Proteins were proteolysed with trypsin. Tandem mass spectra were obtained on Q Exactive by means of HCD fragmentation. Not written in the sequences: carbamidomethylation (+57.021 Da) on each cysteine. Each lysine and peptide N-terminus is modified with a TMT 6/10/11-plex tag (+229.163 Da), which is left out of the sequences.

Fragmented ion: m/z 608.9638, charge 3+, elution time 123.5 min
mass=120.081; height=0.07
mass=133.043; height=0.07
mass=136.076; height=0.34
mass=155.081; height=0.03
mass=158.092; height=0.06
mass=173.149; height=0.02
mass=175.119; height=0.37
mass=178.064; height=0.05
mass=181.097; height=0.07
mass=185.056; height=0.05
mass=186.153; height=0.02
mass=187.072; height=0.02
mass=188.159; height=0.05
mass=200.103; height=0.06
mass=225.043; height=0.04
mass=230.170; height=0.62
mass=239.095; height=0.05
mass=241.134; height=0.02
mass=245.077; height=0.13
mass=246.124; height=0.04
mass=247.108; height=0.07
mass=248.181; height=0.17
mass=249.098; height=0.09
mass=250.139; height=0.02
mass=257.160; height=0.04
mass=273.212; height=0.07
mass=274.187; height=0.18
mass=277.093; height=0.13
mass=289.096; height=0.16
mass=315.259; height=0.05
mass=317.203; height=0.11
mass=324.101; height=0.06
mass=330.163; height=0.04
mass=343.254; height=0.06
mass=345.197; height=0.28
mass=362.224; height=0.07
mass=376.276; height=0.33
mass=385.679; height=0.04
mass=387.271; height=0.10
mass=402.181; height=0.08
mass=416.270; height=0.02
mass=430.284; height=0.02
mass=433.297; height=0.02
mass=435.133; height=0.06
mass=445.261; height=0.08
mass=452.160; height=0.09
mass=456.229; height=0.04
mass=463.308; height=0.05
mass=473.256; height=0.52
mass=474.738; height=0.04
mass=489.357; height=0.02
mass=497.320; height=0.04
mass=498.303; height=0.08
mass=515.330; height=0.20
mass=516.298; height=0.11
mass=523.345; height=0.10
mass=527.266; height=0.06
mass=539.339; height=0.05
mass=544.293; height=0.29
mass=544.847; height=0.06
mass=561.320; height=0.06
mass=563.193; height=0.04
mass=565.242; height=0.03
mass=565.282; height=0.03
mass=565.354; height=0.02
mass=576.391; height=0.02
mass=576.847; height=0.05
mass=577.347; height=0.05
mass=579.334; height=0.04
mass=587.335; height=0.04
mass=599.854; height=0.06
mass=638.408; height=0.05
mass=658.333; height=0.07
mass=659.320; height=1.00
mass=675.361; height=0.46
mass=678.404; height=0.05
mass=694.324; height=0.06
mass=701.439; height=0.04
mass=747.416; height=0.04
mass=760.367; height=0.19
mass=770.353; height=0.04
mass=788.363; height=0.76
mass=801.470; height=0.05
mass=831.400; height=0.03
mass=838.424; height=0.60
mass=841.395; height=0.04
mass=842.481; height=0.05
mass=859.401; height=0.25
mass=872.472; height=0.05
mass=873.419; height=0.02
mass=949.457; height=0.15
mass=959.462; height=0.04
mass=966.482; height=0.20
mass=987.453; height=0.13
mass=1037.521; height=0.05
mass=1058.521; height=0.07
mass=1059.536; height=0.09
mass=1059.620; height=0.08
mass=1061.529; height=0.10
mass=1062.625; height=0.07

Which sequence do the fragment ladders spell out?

The precursor ion at m/z 608.9638 carries charge 3+, so its neutral mass is 1823.870 Da.

y series, read from the C-terminus, starting from water plus a proton (19.018):
y1 175.119: +156.101 = R
y2 274.187: +99.068 = V
y3 387.271: +113.084 = L/I
y4 515.330: +128.059 = Q
y5 675.361: +160.031 = C(+57.02)
y6 838.424: +163.063 = Y
y7 966.482: +128.058 = Q
y8 1037.521: +71.039 = A
Remainder from the last y ion to MH+: 787.36 = residues not identified by this step

From the N-terminus, the b series, with one proton (1.007) as its origin:
b1 345.197: +344.190 = D with the terminal +229.16
b2 473.256: +128.059 = Q
b3 544.293: +71.037 = A
b4 659.320: +115.027 = D
b5 788.363: +129.043 = E
b6 859.401: +71.038 = A
b7 987.453: +128.052 = Q

The sequence assigned to this spectrum is DQADEAQYCQLVR, and its computed mass is 1823.868 Da. Telling L from I takes more than these masses.

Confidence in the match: very strong, 99%
Explained peaks:
ion	m/z
b4	659.320
b5	788.363
tag ion	230.170
y6	838.424
b2	473.256
y5	675.361
y1	175.119
immonium Y	136.076
b3	544.293
b1	345.197
b6	859.401
y7	966.482
y4	515.330
a5	760.367
y2	274.187
int. CQ	289.096
y7-NH3	949.457
int. DE	245.077
b7	987.453
a1	317.203
a3	516.298
y3	387.271
int. QYC	452.160
int. CQL	402.181
a2	445.261
y4-NH3	498.303
y5-NH3	658.333
immonium C(cam)	133.043
int. YC	324.101
int. QA	200.103
y1-NH3	158.092
b3-NH3	527.266
y8	1037.521
a7	959.462
b5-H2O	770.353
b6-H2O	841.395
y4-H2O	497.320
b2-NH3	456.229
y2-NH3	257.160
int. YCQL	565.242
a6	831.400
int. AD	187.072